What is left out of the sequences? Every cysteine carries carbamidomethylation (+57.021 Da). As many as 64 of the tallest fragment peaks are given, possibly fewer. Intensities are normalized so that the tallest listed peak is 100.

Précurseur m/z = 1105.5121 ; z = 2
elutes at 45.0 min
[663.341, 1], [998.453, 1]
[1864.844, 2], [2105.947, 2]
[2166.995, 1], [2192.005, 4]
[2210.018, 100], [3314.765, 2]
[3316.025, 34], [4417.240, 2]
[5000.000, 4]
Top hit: TLMGEMSNASSTHSLASVGSSR, probability 60% or none of these, probability 40%
Annotated peaks: 663.34 (y7), 1864.84 (y19), 998.45 (y20++), 2210.02 (precursor)

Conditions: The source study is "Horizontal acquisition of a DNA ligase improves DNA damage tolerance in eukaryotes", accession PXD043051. Sample origin: Adineta vaga. The protease here was trypsin. Data acquired on timsTOF Pro.